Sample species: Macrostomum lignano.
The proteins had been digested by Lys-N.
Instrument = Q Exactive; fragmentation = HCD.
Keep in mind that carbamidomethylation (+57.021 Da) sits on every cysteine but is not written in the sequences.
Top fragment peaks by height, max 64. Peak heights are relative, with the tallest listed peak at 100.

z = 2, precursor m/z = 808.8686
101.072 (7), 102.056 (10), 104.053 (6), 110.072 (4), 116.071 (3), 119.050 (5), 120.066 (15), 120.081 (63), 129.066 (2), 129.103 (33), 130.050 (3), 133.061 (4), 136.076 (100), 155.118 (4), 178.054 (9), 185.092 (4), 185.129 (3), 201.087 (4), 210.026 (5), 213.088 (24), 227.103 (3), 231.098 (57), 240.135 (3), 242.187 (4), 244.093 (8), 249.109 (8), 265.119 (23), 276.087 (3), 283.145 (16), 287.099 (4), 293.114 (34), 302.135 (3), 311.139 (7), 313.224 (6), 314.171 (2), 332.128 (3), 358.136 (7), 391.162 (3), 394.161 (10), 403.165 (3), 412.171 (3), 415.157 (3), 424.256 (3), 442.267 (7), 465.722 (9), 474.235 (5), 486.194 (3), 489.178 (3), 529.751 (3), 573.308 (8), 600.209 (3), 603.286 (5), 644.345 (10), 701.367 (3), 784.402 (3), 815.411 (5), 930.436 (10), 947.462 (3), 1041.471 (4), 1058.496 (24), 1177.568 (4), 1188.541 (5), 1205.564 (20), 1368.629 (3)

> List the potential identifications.
1. KLAEMAGNDQFYET 0.99

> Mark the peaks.
101.07 = imm Q | 102.06 = y1-H2O | 104.05 = imm M | 120.07 = y1 | 120.08 = imm F | 129.07 = int AG | 136.08 = imm Y | 185.13 = int LA | 201.09 = int AE | 231.10 = y2-H2O | 242.19 = b2 | 244.09 = int DQ | 249.11 = y2 | 265.12 = int YE-CO | 283.15 = int FY-CO | 287.10 = int GND | 293.11 = int YE | 311.14 = int FY | 313.22 = b3 | 314.17 = int LAE | 332.13 = int AEM | 358.14 = int NDQ | 391.16 = int DQF | 394.16 = y3-H2O | 403.17 = int AEMA | 412.17 = y3 | 415.16 = int GNDQ | 424.26 = b4-H2O | 442.27 = b4 | 465.72 = b9^2+ | 529.75 = b10^2+ | 573.31 = b5 | 603.29 = b11^2+ | 644.35 = b6 | 701.37 = b7 | 815.41 = b8 | 930.44 = b9 | 1041.47 = b10-NH3 | 1058.50 = b10 | 1177.57 = a11 | 1188.54 = b11-NH3 | 1205.56 = b11 | 1368.63 = b12

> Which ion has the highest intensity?
The signal at m/z 136.076 corresponds to imm Y, namely the immonium ion of tyrosine.